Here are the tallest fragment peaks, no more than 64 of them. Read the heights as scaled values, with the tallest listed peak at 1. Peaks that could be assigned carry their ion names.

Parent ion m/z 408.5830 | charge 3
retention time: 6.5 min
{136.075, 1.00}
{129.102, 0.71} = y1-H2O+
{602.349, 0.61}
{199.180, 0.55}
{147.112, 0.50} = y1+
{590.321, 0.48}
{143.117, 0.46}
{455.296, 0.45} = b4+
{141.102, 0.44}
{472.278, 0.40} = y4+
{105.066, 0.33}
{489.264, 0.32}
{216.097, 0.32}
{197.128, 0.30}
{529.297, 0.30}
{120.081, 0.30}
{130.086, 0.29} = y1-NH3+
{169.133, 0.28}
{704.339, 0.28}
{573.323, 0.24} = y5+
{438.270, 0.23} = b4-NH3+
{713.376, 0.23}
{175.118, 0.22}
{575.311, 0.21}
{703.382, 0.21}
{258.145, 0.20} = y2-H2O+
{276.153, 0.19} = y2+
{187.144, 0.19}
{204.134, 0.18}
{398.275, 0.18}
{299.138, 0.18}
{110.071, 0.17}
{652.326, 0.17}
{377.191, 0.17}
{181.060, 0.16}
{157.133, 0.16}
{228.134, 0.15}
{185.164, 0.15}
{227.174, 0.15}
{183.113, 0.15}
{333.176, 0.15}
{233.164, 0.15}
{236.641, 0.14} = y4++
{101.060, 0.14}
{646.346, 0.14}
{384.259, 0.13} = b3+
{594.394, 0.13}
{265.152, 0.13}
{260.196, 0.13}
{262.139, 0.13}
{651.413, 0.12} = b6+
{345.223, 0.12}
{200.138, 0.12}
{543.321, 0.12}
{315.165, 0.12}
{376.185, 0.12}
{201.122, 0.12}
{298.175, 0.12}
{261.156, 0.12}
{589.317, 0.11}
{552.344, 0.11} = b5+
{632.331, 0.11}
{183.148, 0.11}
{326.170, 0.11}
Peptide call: [Carbamidomethyl]-KVVAPVTPVEK
Match probability: 35%
Next best: K[Carbamidomethyl]VVAPVTPVEK - 15%; something unlisted - 50%
Neutral mass: 1222.727 Da

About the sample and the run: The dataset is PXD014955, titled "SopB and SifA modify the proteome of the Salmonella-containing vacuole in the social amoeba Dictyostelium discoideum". Organisms in this study: Dictyostelium discoideum and Salmonella enterica subsp. enterica serovar Typhimurium str. 14028S. The sample: fraction: gel slice 2. For digestion, trypsin was used. The peptide ions were fragmented by HCD; the mass spectrometer was Q Exactive.